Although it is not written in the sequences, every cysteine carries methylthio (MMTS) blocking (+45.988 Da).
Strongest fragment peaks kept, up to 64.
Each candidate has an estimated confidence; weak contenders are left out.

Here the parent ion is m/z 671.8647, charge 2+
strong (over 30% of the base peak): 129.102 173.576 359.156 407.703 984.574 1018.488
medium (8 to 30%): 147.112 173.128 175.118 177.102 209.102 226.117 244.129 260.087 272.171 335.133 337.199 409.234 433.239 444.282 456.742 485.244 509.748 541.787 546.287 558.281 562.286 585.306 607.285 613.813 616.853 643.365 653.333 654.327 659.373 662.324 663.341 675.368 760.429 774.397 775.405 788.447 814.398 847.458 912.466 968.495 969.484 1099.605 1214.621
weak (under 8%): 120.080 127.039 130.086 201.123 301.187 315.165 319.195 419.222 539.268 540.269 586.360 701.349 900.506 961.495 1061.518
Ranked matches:
* KDDPVILENTAK: almost certain, 99%
Mods: none
Precursor mass error: +0.6 ppm
Intensity explained: 26%
Bonds covered: 9 of 11
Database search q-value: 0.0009
Observed mass: 1341.715 Da
Specificity: one end was not made by the enzyme
Residues the ladder does not order: P4-V5, T10-A11
Peaks accounted for:
129.102: y1-H2O+
130.086: y1-NH3+
147.112: y1+
201.123: y2-NH3+
226.117: b2-H2O+
244.129: b2+
301.187: y3-H2O+
319.195: y3+
359.156: b3+
433.239: y4+
541.787: y10-NH3++
562.286: y5+
663.341: parent-NH3++
675.368: y6+
788.447: y7+
984.574: y9+
1099.605: y10+
1214.621: y11+

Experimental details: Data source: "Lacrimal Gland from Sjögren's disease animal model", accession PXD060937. Origin (species): Mus musculus. Recorded for this sample: material: lacrimal gland; strain: BALB/c; health: healthy control; time: 38 weeks of age; extract: urea lysate, S-Trap tryptic digest. Peptides were produced with trypsin as the protease. The instrument was Orbitrap Fusion ETD, and the fragmentation method was HCD.